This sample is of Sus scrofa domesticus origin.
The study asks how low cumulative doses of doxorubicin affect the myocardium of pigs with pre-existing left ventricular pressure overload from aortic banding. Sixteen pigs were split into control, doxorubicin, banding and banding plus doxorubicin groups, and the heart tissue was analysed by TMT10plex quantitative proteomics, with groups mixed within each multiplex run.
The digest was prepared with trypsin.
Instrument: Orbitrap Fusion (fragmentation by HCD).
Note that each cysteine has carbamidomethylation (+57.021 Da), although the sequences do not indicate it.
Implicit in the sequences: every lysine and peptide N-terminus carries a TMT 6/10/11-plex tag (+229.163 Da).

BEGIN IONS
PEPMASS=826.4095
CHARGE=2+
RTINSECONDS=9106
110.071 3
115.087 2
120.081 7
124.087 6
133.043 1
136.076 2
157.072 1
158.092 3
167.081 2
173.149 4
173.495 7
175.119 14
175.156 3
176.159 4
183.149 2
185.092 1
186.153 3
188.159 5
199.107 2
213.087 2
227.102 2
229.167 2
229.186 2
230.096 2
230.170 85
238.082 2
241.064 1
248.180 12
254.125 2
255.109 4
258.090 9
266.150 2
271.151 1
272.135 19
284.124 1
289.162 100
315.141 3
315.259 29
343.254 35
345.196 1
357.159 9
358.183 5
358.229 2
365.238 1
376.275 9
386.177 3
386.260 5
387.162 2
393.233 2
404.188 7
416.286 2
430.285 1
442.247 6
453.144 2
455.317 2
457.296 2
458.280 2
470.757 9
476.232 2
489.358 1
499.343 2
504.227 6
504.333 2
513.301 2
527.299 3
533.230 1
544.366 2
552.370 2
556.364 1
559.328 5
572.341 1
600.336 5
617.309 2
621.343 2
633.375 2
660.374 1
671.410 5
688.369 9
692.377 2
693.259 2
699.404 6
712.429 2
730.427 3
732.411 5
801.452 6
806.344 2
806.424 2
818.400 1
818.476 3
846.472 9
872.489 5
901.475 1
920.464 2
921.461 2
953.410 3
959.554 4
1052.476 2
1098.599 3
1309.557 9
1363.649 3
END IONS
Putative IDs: {"LPCVFICEN(deam)NR": "very high, 99%"}
Modifications: deamidation on N9 | Formula: C68[13C]4H115N18[15N]O21S2 | Monoisotopic mass: 1650.8061 Da | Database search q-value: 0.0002 | Observed mass: 1650.804 Da | Order not fixed by the main ion series: P2-C3
Interpreted peaks: 120.081 (Imm-F), 133.043 (Imm-C(cam)), 158.092 (y1-NH3), 175.119 (y1), 230.096 (int(PC-CO)), 230.170 (cleaved tag), 258.090 (int(PC)), 271.151 (y2-H2O), 272.135 (y2-NH3), 289.162 (y2), 315.259 (a1), 343.254 (b1), 357.159 (int(PCV)), 386.177 (y3-H2O), 387.162 (y3-NH3), 404.188 (y3), 504.227 (int(PCVF)), 533.230 (y4), 572.341 (a3), 600.336 (b3), 617.309 (int(PCVFI)), 671.410 (a4), 693.259 (y5), 699.404 (b4), 806.344 (y6), 818.476 (a5), 846.472 (b5), 953.410 (y7), 959.554 (b6), 1052.476 (y8), 1309.557 (y10), 1363.649 (b9)